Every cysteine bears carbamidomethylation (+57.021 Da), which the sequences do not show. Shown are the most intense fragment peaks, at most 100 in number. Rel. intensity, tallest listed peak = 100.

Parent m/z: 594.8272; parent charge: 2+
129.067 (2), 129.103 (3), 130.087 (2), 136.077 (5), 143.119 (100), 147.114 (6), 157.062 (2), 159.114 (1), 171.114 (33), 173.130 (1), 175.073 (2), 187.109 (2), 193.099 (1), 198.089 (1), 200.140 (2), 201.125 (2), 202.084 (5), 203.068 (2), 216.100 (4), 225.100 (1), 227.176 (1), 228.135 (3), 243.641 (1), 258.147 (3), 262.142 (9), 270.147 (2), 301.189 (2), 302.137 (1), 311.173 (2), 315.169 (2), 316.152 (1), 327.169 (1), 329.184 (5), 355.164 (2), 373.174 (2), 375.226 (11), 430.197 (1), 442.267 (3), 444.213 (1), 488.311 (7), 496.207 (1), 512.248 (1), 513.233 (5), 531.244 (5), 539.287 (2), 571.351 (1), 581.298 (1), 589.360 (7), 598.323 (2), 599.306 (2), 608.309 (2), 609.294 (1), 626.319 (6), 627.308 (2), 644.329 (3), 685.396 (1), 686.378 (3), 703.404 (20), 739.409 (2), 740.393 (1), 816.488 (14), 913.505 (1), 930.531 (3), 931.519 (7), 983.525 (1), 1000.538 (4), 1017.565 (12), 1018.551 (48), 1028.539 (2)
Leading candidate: AVSN[Deamidated]INTLLDK (very high, 99%)
Modified residues: deamidation on N4
Elemental formula: C51H89N13O19
Bonds covered: 9 of 10
Residues the ladder does not order: A1-V2
Peak labels:
a2+	143.119
y9+	1018.551
b2+	171.114
y6+	703.404
y7+	816.488
y3+	375.226
y2+	262.142
y5+	589.360
y8+	931.519
y4+	488.311
y1+	147.114
int. INT	329.184
y9-H2O+	1000.538
int. NT	216.100
y1-H2O+	129.103
int. IN	228.135
int. INTL	442.267
b3+	258.147
y6-NH3+	686.378
y1-NH3+	130.087
int. SN[Deamidated]-CO	175.073
b4+	373.174
int. INT-H2O	311.173
int. SN[Deamidated]	203.068
int. VS	187.109
int. IN-CO	200.140
b4-H2O+	355.164
int. NT-H2O	198.089
int. VSN[Deamidated]	302.137
int. SN[Deamidated]I	316.152
int. SN[Deamidated]IN	430.197
int. N[Deamidated]INT	444.213
y8-H2O+	913.505
y5-H2O+	571.351
y6-H2O+	685.396
int. VS-CO	159.114
int. LL	227.176

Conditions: Digested with trypsin. Fragment spectra were generated by HCD and measured on Orbitrap Exploris 480.